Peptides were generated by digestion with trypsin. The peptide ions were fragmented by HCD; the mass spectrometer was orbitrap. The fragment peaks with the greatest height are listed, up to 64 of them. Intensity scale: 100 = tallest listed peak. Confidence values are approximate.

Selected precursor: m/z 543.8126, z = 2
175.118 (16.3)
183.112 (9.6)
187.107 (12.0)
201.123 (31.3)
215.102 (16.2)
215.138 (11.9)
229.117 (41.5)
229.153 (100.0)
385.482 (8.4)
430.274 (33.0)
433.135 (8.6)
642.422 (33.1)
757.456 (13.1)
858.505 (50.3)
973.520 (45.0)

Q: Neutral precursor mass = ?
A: Neutral mass: 1085.611 Da; formula: (m/z − 1.00728) × 2.

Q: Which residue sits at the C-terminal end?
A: Arginine, symbol R.

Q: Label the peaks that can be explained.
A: 858.51 y8+, 973.52 y9+, 229.12 b2+, 642.42 y6+, 430.27 y4+, 201.12 a2+, 175.12 y1+, 215.10 int. DV, 757.46 y7+, 187.11 int. DV-CO

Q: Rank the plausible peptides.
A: {"IDTDVLAALR": "very high"}

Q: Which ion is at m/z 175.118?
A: m/z 175.118 is due to y1+, that is, the last residue (R), charge 1+.

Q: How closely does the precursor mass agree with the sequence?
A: The deviation from the calculated m/z of 543.8113 is +2.4 ppm.